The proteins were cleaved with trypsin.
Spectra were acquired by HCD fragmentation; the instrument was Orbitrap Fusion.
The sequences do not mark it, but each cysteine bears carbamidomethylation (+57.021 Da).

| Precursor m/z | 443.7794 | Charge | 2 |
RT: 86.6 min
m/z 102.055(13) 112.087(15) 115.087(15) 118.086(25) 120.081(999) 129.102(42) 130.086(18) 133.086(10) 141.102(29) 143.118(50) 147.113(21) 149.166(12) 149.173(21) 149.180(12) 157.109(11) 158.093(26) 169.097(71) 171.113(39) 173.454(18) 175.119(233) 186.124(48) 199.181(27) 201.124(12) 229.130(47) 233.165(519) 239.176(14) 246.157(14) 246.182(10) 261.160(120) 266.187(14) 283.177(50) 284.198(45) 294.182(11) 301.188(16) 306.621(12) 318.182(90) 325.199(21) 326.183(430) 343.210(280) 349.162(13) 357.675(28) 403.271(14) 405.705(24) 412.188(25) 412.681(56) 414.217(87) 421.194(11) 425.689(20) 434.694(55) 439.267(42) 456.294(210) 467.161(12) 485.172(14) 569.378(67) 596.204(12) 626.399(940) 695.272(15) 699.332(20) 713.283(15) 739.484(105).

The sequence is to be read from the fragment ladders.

Since the precursor at m/z 443.7794 has charge 2+, its neutral mass is 885.544 Da.

y series from the C-terminal end, starting value H2O + H+ (19.018):
y1 175.119: +156.101 = R
y2 246.157: +71.038 = A
y3 343.210: +97.053 = P
y4 456.294: +113.084 = L/I
y5 569.378: +113.084 = L/I
y6 626.399: +57.021 = G
y7 739.484: +113.085 = L/I
Final y -> MH+: 147.07 = F

Stepping through the b ions from the N-terminus, beginning from a proton (1.007):
b2 261.160: +260.153 = a gap (could be F + L/I, in either order)
b3 318.182: +57.022 = G

The peptide that matches is FLGIIPAR, with a calculated mass of 885.544 Da. Note that the steps do not separate L from I.

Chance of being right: 0.99
Ion assignments:
112.09	imm R-NH3
120.08	imm F
141.10	int PA-CO
143.12	int LG-CO
157.11	y1-H2O
158.09	y1-NH3
169.10	int PA
171.11	int LG
175.12	y1
229.13	y2-NH3
233.17	a2
246.16	y2
261.16	b2
284.20	int LGI
318.18	b3
325.20	y3-H2O
326.18	y3-NH3
343.21	y3
439.27	y4-NH3
456.29	y4
569.38	y5
626.40	y6
739.48	y7